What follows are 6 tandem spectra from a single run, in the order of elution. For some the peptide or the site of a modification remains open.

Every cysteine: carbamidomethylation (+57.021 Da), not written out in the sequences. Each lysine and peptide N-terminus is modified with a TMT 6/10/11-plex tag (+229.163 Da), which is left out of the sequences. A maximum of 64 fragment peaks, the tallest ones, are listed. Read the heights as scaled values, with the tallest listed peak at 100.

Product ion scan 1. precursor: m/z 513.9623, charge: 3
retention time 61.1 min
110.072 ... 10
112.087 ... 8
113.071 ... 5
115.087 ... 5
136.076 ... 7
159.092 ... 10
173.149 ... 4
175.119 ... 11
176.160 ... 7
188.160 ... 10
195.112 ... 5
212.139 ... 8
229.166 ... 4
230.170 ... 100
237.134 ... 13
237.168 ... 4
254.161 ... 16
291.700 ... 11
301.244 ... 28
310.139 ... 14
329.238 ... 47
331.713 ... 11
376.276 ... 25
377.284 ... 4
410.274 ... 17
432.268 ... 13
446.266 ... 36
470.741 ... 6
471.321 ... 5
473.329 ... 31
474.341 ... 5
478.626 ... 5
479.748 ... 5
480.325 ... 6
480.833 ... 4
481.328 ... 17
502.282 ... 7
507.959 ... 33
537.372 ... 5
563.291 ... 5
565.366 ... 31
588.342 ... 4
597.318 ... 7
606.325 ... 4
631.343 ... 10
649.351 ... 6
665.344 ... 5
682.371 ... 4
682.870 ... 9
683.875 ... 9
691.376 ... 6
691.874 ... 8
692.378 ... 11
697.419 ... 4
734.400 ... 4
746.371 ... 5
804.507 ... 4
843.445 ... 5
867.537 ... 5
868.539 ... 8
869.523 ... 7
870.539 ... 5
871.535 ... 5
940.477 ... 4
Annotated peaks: none
Possible sequences: no peptide assigned
Precursor neutral mass: 1538.865 Da

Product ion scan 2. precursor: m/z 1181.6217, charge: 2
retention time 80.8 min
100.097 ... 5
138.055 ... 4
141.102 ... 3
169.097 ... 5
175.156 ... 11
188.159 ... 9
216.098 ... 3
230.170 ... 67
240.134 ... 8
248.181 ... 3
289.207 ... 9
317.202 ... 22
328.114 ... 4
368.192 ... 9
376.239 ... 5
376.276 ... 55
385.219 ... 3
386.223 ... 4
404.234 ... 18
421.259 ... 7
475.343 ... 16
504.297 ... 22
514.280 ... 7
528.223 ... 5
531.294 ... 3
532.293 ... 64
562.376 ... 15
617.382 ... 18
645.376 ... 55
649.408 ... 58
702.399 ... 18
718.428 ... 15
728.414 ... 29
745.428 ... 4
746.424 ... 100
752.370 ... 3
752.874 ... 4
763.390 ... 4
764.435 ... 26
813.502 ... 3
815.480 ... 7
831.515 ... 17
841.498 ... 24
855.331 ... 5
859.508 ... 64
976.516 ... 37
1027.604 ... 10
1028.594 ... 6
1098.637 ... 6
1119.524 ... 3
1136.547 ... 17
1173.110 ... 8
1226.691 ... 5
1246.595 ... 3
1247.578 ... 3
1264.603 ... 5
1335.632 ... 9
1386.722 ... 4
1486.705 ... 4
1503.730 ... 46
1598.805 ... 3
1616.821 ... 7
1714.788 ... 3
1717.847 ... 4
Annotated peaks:
- internal PA-CO, 141.102
- internal PA, 169.097
- internal SQ, 216.098
- cleaved tag, 230.170
- internal PAA, 240.134
- a1, 289.207
- b1, 317.202
- internal PDD, 328.114
- internal PAAQ, 368.192
- a2, 376.239
- y1, 376.276
- b2-H2O, 386.223
- b2, 404.234
- y2, 475.343
- a3, 504.297
- b3-H2O, 514.280
- internal PAAQC, 528.223
- b3, 532.293
- y3, 562.376
- a4, 617.382
- b4, 645.376
- y4, 649.408
- a5, 718.428
- b5-H2O, 728.414
- b5, 746.424
- y12(2+), 752.370
- y12(2+) 13C, 752.874
- y5, 764.435
- a6, 831.515
- b6-H2O, 841.498
- b6, 859.508
- y7, 976.516
- b8, 1027.604
- b9, 1098.637
- y8-NH3, 1119.524
- y8, 1136.547
- prec-NH3(2+), 1173.110
- b10, 1226.691
- y9-H2O, 1246.595
- y9-NH3, 1247.578
- y9, 1264.603
- y10, 1335.632
- b11, 1386.722
- y12-NH3, 1486.705
- y12, 1503.730
- b13, 1598.805
- y13, 1616.821
- y14, 1717.847
Possible sequences:
1. SSQLTLPAAQCPDDSSVK [confident]
Theoretical neutral mass: 2361.2252 Da
Precursor neutral mass: 2361.229 Da

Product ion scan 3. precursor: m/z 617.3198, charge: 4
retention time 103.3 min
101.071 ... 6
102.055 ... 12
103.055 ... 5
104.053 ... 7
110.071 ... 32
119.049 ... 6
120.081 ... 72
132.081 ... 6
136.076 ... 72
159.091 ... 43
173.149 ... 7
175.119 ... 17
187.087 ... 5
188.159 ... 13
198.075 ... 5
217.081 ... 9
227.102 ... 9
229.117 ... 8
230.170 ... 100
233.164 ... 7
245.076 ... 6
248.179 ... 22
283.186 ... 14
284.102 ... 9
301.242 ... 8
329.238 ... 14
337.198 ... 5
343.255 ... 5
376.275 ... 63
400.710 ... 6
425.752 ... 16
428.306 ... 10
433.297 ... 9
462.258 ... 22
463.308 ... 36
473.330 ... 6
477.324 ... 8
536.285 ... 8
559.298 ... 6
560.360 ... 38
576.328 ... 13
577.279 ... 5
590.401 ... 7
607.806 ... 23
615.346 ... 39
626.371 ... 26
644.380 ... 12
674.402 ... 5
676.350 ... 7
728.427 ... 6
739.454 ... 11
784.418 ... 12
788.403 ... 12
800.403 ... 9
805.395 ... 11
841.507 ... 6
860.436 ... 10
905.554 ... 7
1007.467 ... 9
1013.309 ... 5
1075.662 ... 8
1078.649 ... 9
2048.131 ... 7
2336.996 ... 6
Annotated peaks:
- Imm-Q, 101.071
- Imm-E, 102.055
- Imm-M, 104.053
- Imm-F, 120.081
- Imm-Y, 136.076
- cleaved tag, 230.170
- y1, 376.275
- b2, 462.258
- y2, 463.308
- y3, 626.371
- y4, 739.454
Possible sequences:
1. MTP(ox)PQLDEDGSYFLYSK isolated at M+1 [doubtful]
2. MTPP(ox)QLDEDGSYFLYSK isolated at M+1 [doubtful]
3. M(ox)TPPQLDEDGSYFLYSK isolated at M+1 [doubtful]
Precursor neutral mass: 2465.250 Da (M+1 peak)

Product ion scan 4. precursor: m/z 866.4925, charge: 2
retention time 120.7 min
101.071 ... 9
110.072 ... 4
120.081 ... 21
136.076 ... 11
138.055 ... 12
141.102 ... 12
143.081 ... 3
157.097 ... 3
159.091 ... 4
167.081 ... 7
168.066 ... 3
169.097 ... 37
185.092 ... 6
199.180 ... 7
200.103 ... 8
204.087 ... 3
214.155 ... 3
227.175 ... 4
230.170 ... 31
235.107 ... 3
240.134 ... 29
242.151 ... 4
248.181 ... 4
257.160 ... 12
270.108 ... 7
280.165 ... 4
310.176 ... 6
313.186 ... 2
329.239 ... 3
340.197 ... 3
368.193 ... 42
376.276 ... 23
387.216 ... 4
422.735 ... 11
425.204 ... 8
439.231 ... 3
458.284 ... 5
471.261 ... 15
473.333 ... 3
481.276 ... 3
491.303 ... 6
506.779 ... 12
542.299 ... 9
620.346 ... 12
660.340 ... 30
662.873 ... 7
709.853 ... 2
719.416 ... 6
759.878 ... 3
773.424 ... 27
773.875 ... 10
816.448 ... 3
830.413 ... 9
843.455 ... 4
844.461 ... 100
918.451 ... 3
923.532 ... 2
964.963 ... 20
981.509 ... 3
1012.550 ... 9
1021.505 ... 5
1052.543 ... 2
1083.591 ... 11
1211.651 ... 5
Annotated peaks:
- Imm-Q, 101.071
- Imm-Y, 136.076
- cleaved tag, 230.170
- internal APA, 240.134
- internal AQL, 313.186
- b1, 329.239
- internal PAAQ, 368.193
- b2, 458.284
- internal PAAQL, 481.276
- b4, 660.340
- b5, 773.424
- b6, 844.461
- b8, 1012.550
- b9, 1083.591
- b10, 1211.651
Possible sequences:
1. VESDIAPAAQLLIY [confident]
Theoretical neutral mass: 1730.9657 Da
Precursor neutral mass: 1730.970 Da

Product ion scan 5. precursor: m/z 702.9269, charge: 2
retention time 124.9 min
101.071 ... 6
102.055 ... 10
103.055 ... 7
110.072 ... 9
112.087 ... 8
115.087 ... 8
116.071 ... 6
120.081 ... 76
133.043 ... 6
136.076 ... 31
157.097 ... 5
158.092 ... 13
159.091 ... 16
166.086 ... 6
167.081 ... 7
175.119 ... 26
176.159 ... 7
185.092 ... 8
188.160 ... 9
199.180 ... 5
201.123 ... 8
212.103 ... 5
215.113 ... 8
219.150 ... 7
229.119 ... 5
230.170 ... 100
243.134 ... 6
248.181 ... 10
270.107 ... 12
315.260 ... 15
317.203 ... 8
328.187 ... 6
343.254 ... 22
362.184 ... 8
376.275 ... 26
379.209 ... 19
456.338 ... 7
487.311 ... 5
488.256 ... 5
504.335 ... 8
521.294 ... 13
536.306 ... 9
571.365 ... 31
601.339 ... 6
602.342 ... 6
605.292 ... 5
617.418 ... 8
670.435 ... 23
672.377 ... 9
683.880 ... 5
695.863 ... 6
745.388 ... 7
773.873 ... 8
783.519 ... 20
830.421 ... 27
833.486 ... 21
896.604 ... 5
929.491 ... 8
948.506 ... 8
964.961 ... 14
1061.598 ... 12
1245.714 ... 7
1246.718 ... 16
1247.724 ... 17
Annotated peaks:
- Imm-E, 102.055
- Imm-R-NH3, 112.087
- Imm-F, 120.081
- y1-NH3, 158.092
- y1, 175.119
- y2-NH3, 215.113
- cleaved tag, 230.170
- a1, 315.260
- internal IDV, 328.187
- b1, 343.254
- y3-NH3, 362.184
- y3, 379.209
- b2, 456.338
- b3, 571.365
- b4, 670.435
- b5, 783.519
- y7, 833.486
- b6, 896.604
- y8, 948.506
- y9, 1061.598
Possible sequences:
1. LIDVILEFGR isolated at M+1 [confident]
Theoretical neutral mass: 1402.8387 Da
Protein match: Apolipoprotein B (APOB, A0A8I3S4D1)
Organism: Canis lupus
Precursor neutral mass: 1403.839 Da (M+1 peak)

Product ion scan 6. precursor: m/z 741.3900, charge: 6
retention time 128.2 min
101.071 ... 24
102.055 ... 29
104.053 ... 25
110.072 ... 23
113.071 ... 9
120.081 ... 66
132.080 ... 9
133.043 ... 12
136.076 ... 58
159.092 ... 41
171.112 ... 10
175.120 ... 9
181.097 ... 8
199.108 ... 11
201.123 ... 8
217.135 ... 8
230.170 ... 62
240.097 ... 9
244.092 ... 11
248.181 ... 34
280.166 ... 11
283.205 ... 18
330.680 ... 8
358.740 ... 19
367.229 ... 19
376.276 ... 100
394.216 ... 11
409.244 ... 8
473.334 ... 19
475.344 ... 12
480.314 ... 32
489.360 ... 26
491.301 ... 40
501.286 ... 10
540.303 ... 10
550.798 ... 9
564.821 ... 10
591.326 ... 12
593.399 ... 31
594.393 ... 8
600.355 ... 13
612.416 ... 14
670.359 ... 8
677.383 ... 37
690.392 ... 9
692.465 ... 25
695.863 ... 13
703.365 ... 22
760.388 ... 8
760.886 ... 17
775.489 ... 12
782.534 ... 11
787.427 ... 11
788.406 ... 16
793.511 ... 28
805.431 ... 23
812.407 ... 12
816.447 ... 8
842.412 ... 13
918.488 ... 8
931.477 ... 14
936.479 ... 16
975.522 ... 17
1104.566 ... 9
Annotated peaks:
- Imm-Q, 101.071
- Imm-E, 102.055
- Imm-M, 104.053
- Imm-H, 110.072
- Imm-C(cam), 133.043
- Imm-Y, 136.076
- Imm-W, 159.092
- internal IG, 171.112
- internal TP-H2O, 181.097
- internal TP, 199.108
- internal VT, 201.123
- cleaved tag, 230.170
- internal QN(deam), 244.092
- y3-NH3(2+), 330.680
- b1, 367.229
- y1, 376.276
- y4-H2O(2+), 394.216
- b2, 480.314
- y2, 491.301
- b3, 593.399
- y3, 677.383
- b4, 692.465
- y4-H2O, 787.427
- y4-NH3, 788.406
- b5, 793.511
- y4, 805.431
- b13(2+), 812.407
Possible sequences:
1. HLIVTPSGCGEQN(deam)MIGMTPTVIALHYLDQTEQWDK isolated at M+1 [tentative]
2. HLIVTPSGCGEQNMIGMTPTVIALHYLDQTEQWDK isolated at M+2 [tentative]
3. HLIVTPSGCGEQ(deam)NMIGMTPTVIALHYLDQTEQWDK isolated at M+1 [doubtful]
Protein match: Complement C3 (C3, A0A8C0NYP3)
Organism: Canis lupus
Precursor neutral mass: 4442.296 Da (M+1 peak)

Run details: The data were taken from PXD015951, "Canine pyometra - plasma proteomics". This one is from Canis lupus familiaris. Plasma proteome profiles of dogs with pyometra, a uterine inflammatory disease from secondary bacterial infection, were compared with clinically healthy dogs. Six healthy and six affected bitches were analysed with TMT sixplex labelling, with a pooled internal standard in each set. Digested with trypsin. Spectrometer: Q Exactive Plus.